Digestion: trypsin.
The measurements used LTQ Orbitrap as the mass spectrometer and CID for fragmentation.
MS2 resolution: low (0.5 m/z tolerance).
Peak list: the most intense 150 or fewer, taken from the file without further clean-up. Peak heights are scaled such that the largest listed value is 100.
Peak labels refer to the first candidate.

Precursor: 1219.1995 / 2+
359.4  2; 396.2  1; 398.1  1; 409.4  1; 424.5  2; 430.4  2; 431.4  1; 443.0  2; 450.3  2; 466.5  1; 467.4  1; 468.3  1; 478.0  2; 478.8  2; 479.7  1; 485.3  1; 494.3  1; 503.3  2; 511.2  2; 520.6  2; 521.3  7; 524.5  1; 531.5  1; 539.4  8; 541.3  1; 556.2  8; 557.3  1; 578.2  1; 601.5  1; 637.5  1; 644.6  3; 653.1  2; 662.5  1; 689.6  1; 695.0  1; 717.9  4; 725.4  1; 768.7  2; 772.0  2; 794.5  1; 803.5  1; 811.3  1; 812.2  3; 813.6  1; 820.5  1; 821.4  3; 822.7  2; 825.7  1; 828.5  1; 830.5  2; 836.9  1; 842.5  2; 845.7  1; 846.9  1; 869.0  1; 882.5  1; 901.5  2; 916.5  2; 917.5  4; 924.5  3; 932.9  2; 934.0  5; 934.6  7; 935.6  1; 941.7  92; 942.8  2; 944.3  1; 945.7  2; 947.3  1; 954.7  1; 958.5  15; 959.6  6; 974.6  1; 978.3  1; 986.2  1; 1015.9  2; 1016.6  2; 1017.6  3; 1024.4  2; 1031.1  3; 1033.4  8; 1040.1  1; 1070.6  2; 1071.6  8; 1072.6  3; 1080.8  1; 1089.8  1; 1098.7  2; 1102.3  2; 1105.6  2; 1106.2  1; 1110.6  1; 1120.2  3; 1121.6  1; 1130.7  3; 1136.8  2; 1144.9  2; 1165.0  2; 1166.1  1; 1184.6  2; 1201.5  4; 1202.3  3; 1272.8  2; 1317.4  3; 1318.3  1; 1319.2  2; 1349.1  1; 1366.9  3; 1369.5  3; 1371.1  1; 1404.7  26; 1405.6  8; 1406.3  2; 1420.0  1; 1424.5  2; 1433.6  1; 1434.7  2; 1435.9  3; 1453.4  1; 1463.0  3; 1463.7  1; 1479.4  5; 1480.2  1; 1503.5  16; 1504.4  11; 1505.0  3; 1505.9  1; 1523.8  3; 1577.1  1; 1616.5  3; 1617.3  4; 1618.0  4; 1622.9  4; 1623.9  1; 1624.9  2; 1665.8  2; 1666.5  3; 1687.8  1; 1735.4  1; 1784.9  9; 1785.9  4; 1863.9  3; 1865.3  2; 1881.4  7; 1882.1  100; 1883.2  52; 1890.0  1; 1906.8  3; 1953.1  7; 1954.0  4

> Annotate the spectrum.
901.5 y8
958.5 y9 +G
1071.6 y10 +L
1404.7 y13 +SVF
1503.5 y14 +V
1784.9 y17 +PAI
1882.1 y18 +P
941.7 y18²⁺
1953.1 y19 +A
1098.7 y21²⁺ +NE
556.2 b6
821.4 b9 +PPA
1033.4 b11 +IV
1665.8 b17
1906.8 b19 +QL
1863.9 y18-H2O
539.4 b6-NH3
916.5 b10-H2O
917.5 b10-NH3
557.3 b6 13C
959.6 y9 13C
1072.6 y10 13C
1405.6 y13 13C
1504.4 y14 13C
1785.9 y17 13C
1883.2 y18 13C
1954.0 y19 13C

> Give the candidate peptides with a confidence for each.
LGANEAPPAIVSVFLGEQLTAVLK, probability 90%

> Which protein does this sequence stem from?
Glutamine synthetase type III (FXB42_03820, A0A5D0WUB8, Acetobacterium wieringae), residues 379 to 402 (not unique: other genes encoding it, 2).

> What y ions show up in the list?
y8, y9, y10, y13, y14, y17, y18, y19 and y21.

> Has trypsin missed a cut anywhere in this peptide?
No, none.